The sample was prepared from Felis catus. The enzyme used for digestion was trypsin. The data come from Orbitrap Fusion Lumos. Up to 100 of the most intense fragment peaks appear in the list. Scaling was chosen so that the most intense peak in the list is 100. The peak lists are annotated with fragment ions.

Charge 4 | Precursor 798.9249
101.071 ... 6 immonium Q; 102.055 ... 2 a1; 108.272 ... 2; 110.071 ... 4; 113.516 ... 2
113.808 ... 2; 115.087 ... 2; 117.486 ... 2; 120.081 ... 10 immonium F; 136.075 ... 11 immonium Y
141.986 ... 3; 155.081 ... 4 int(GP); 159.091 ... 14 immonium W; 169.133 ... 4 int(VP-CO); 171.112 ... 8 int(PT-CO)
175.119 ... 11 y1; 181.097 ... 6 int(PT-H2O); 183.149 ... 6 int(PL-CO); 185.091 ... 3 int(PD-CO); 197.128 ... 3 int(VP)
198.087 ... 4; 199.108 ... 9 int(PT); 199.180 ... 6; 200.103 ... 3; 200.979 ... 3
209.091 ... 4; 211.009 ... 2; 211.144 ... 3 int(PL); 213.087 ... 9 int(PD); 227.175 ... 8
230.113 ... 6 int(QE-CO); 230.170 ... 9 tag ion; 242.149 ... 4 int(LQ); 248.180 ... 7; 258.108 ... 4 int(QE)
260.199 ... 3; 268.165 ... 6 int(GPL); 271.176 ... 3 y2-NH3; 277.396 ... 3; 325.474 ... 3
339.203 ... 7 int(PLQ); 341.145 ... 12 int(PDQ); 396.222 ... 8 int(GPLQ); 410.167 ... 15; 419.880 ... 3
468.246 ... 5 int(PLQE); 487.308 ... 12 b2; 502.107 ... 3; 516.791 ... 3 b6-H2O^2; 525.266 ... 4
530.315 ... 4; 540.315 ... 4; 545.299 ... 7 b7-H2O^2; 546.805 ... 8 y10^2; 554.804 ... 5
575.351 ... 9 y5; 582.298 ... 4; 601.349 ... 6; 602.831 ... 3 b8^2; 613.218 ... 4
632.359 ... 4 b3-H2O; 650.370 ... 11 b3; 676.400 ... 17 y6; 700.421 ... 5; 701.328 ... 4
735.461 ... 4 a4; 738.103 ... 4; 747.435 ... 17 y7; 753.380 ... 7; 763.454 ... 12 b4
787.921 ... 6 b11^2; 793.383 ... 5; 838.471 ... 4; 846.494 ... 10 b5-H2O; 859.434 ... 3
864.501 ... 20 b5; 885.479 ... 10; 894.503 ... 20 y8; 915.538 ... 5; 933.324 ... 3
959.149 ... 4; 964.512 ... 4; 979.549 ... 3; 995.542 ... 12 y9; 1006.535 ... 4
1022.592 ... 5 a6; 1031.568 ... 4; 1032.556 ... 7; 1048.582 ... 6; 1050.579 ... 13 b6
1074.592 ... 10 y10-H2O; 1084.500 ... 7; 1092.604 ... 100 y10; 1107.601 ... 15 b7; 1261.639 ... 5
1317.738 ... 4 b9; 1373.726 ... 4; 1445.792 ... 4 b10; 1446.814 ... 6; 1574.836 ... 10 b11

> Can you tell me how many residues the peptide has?
Residue count: 26.

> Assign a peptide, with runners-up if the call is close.
1. EK[TMT6plex]YLTWGPLQEPDQSVPTFATTSVLR (0.99)

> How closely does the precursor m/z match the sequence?
The calculated m/z equals 798.9249; accordingly, the error equals 0.0 ppm.

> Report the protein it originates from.
IgA constant region (A0A291NGR8), residues 306 to 331 (shared; other genes: 21).

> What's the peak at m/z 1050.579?
The ion at m/z 1050.579 is b6, corresponding to the first 6 residues (EKYLTW), charge 1+.